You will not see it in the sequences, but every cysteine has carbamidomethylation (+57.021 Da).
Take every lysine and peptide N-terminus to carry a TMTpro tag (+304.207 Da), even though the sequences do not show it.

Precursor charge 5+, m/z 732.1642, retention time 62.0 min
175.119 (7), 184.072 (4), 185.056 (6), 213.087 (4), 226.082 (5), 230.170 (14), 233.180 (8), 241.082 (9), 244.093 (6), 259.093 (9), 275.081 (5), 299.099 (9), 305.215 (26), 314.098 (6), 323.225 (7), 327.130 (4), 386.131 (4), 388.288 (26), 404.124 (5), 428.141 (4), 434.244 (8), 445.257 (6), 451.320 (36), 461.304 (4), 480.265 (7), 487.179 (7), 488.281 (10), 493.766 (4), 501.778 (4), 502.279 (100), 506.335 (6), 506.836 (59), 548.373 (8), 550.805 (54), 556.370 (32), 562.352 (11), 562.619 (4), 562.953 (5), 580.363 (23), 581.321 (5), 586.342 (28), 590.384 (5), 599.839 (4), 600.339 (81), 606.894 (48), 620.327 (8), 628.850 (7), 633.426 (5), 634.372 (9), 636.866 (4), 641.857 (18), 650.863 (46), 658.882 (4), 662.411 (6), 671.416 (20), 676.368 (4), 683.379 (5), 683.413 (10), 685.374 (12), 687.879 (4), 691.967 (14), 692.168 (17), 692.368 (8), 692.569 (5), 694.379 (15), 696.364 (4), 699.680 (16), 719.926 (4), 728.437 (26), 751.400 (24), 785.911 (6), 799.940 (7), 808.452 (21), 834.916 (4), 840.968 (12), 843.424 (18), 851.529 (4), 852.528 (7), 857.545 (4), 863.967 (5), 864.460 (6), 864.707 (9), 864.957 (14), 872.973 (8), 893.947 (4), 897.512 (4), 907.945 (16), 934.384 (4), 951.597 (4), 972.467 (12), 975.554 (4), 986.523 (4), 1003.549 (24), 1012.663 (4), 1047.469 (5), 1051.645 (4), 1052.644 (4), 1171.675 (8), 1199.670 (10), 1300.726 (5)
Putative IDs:
1. RPTETNPVTSNS[Phospho]DEECNETVKEK [0.90]
2. RPTETNPVTS[Phospho]NSDEECNETVKEK [0.05]
These differ only in where the modification sits.
Modifications: phosphorylation on S12 | Molecular formula: C130[13C]21H250N35[15N]6O58PS | Precursor mass error: -0.3 ppm | Share of listed intensity explained: 67% | Backbone bonds with an ion: 16 of 22 | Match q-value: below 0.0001 | Protein match: Transcriptional regulator ATRX (ATRX, P46100) | Residues the ladder does not order: R1-T5, S12-E14
Labelled peaks under the best match: 226.082: internal NE-H2O; 241.082: internal EE-H2O; 244.093: internal NE; 259.093: internal EE; 275.081: internal CN; 305.215: intact tag; 404.124: internal ECN; 445.257: b5++; 451.320: y1; 493.766: b6-NH3++; 502.279: b6++; 506.836: y3++; 550.805: b7++; 556.370: y4++; 562.352: y2-H2O; 580.363: y2; 600.339: b8++; 606.894: y5++; 633.426: internal TVK; 641.857: b9-H2O++; 650.863: b9++; 662.411: y6-H2O++; 671.416: y6++; 685.374: b10-H2O++; 694.379: b10++; 719.926: y7-NH3++; 728.437: y7++; 751.400: b11++; 785.911: b12-H3PO4++; 799.940: y8-NH3++; 808.452: y8++; 843.424: b13-H3PO4++; 863.967: y9-H2O++; 864.460: y9-NH3++; 872.973: y9++; 907.945: b14-H3PO4++; 972.467: b15-H3PO4++; 975.554: a6; 986.523: b6-NH3; 1003.549: b6; 1012.663: y3; 1171.675: a8; 1199.670: b8; 1300.726: b9

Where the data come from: The biological material was derived from Homo sapiens. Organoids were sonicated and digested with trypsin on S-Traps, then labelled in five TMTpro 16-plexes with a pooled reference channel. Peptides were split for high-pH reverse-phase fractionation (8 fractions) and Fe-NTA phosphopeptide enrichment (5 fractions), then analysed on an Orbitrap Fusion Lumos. Conditions of this sample: material: cortical organoids. Protein digestion was performed with trypsin. Acquired on Orbitrap Fusion Lumos with HCD.